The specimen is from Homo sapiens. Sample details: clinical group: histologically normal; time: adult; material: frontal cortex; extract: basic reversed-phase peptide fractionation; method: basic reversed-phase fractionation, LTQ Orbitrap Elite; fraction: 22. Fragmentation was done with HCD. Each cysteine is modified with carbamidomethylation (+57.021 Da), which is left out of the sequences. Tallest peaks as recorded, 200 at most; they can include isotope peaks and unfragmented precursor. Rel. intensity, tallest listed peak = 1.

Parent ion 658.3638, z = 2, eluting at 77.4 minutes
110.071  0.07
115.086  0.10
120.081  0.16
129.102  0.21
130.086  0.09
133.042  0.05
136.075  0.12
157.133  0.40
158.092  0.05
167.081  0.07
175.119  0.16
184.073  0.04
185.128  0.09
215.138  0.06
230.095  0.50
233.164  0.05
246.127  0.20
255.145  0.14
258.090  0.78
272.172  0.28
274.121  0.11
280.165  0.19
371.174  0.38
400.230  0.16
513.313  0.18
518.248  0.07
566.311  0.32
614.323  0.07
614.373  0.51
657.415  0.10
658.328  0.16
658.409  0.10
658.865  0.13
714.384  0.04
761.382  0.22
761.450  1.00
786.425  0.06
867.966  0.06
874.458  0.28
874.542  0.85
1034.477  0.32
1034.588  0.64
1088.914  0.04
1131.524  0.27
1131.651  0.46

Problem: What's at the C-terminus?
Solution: R, that is, arginine.

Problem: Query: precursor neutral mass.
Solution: By the relation M = (m/z − 1.00728) × 2, M is 1314.713 Da.

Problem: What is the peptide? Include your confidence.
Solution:
- ALPCLFTLQPR - 0.99

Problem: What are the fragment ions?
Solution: 120.081 [immonium F], 133.042 [immonium C(cam)], 157.133 [a2], 158.092 [y1-NH3], 175.119 [y1], 185.128 [b2], 255.145 [y2-NH3], 272.172 [y2], 371.174 [internal LPC], 400.230 [y3], 513.313 [y4]

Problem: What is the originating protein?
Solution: Neurocan core protein (NCAN, O14594), residues 56 to 66.